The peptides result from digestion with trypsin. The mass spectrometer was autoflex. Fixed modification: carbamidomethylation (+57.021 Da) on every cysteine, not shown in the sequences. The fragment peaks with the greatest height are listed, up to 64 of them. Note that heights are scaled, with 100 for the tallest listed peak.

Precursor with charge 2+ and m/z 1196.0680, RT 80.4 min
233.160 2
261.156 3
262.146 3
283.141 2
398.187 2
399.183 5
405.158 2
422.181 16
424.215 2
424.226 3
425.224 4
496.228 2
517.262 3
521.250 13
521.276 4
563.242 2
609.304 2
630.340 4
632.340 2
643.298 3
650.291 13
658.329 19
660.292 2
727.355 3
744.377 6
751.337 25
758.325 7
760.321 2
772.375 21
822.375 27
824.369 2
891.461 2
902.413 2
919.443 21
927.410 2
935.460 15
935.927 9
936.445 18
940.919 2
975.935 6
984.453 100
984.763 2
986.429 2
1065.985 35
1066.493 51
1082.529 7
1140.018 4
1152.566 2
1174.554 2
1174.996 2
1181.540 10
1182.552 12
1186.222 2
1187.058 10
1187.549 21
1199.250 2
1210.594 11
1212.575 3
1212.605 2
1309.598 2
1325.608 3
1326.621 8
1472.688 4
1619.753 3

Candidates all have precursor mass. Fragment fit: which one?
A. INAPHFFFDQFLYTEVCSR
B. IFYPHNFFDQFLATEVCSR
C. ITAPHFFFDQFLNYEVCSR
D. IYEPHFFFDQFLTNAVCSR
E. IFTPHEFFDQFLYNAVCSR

Best fit: B
Matches among the b and y ions: 7 for A, 21 for B, 7 for C, 4 for D and 6 for E.

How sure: 99%
Peaks accounted for: 984.453 [y16²⁺]; 1066.493 [y17²⁺+i]; 1065.985 [y17²⁺]; 822.375 [y7]; 751.337 [y6]; 1187.549 [precursor-NH3²⁺]; 919.443 [b7]; 772.375 [b6]; 658.329 [b5]; 422.181 [y3]; 935.460 [y8]; 650.291 [y5]; 521.250 [y4]; 1182.552 [b9+i]; 1210.594 [y10]; 1187.058 [precursor-H2O²⁺]; 1181.540 [b9]; 1082.529 [y9]; 758.325 [internal PHNFFD]; 975.935 [y16-NH3²⁺]; 744.377 [a6]; 521.276 [b4]; 630.340 [a5]; 1472.688 [y12]; 643.298 [internal PHNFF]; 1325.608 [y11]; 1619.753 [y13]; 261.156 [b2]; 424.226 [b3]; 1309.598 [b10]; 496.228 [internal PHNF]; 902.413 [b7-NH3]; 927.410 [y15-NH3²⁺]; 405.158 [y3-NH3]